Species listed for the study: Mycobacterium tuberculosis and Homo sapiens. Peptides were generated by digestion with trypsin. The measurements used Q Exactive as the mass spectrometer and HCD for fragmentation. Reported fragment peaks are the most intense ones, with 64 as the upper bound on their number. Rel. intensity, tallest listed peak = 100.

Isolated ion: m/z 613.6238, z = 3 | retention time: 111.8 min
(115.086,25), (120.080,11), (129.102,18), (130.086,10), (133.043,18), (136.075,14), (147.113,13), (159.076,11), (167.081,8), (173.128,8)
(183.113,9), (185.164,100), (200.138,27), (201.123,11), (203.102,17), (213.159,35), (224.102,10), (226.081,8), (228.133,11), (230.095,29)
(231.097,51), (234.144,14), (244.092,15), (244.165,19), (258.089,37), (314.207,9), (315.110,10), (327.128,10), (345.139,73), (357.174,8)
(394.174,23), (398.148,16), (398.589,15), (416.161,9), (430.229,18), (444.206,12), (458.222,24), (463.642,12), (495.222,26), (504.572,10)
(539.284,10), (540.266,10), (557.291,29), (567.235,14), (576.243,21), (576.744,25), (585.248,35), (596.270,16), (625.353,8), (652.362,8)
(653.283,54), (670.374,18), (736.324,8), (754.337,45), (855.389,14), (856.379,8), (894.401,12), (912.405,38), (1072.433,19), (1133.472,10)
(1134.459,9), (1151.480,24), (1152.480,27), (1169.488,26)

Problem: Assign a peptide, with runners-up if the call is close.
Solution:
1. IVTENIPC(+57.02)GTTGTTC(+57.02)SK | 99%

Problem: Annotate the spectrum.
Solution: 185.164 -> a2+, 345.139 -> internal-TEN, 231.097 -> internal-TE, 754.337 -> y7+, 912.405 -> y9+, 258.089 -> internal-PC(+57.02), 213.159 -> b2+, 585.248 -> y11++, 230.095 -> internal-PC(+57.02)-CO, 557.291 -> b5+, 1152.480 -> y11-H2O+ 13C, 200.138 -> internal-NI-CO, 1169.488 -> y11+, 495.222 -> y4+, 576.744 -> y11-H2O++ 13C, 458.222 -> internal-TENI, 1151.480 -> y11-H2O+, 394.174 -> y3+, 576.243 -> y11-H2O++, 1072.433 -> y10+, 670.374 -> b6+, 129.102 -> y1-H2O+, 133.043 -> C(cam) immonium, 203.102 -> internal-TT, 596.270 -> y5+, 244.092 -> internal-EN, 855.389 -> y8+, 234.144 -> y2+, 147.113 -> y1+, 894.401 -> y9-H2O+, 444.206 -> internal-VTEN, 159.076 -> internal-GT, 201.123 -> internal-VT, 228.133 -> internal-NI, 315.110 -> internal-PC(+57.02)G, 540.266 -> b5-NH3+, 130.086 -> y1-NH3+, 539.284 -> b5-H2O+, 327.128 -> internal-TEN-H2O, 314.207 -> b3+, 416.161 -> internal-PC(+57.02)GT, 183.113 -> internal-VT-H2O, 652.362 -> b6-H2O+, 173.128 -> internal-VT-CO, 226.081 -> internal-EN-H2O, 357.174 -> internal-ENI, 736.324 -> y7-H2O+

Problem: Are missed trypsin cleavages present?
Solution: Zero.

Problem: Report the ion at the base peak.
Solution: The signal at m/z 185.164 is annotated a2+: the first 2 residues (IV), charge 1+, minus CO.

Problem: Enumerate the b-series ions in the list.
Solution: b2, b3, b5 and b6.